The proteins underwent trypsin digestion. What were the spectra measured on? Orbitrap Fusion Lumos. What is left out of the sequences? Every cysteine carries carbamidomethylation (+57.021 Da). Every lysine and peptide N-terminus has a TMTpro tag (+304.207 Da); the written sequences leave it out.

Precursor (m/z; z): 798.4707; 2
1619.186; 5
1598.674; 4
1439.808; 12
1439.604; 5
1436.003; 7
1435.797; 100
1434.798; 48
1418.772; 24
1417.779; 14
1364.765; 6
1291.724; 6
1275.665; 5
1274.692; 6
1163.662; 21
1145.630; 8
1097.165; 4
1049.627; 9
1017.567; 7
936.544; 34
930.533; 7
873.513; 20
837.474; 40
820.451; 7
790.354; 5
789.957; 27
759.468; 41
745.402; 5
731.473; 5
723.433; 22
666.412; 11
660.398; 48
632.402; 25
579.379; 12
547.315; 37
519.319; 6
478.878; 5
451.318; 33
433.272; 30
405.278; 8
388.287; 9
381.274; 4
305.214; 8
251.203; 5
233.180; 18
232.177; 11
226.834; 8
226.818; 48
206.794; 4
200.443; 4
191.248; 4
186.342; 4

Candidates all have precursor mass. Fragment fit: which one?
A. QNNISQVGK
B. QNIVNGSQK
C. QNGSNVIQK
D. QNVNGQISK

B.

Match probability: 0.99
Fragment assignments:
- y1, 451.318
- y2, 579.379
- y3, 666.412
- y4, 723.433
- y5, 837.474
- y6, 936.544
- y7, 1049.627
- y8, 1163.662
- b1, 433.272
- b2, 547.315
- b3, 660.398
- b4, 759.468
- b5, 873.513
- b6, 930.533
- b7, 1017.567
- b8, 1145.630
- y5-NH3, 820.451
- a1, 405.278
- a2, 519.319
- a3, 632.402
- a4, 731.473
- precursor-NH3 2+, 789.957
- tag ion, 305.214